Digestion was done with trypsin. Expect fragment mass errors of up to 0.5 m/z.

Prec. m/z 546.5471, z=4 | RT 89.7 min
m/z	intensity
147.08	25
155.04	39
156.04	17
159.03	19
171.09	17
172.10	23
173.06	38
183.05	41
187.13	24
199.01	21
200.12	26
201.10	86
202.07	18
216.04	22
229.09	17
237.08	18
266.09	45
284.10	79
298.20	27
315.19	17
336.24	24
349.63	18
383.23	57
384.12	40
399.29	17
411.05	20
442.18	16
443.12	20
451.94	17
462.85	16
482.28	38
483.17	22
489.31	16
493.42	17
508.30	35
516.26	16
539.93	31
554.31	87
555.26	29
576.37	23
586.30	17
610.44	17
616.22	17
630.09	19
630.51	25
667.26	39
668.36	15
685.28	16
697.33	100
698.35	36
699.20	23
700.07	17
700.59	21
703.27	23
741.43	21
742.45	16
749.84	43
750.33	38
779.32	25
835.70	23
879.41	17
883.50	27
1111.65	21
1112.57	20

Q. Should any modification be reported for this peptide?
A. No modifications to list.

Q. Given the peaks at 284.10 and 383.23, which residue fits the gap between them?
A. With a residue mass of 99.07, valine (V) matches the gap of 99.13.

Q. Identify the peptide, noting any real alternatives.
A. QADLSGITGTKDLSVSQVVHK, probability 99%

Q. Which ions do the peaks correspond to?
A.
147.08 → y1
284.10 → y2
383.23 → y3
482.28 → y4
610.44 → y5
697.33 → y6
883.50 → y8
1111.65 → y10
749.84 → y14²⁺
200.12 → b2
315.19 → b3
685.28 → b7
266.09 → y2-H2O
183.05 → b2-NH3
172.10 → a2
698.35 → y6 isotope

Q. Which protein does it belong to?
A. Serine protease inhibitor A3M (Serpina3m, Q03734), residues 338 to 358.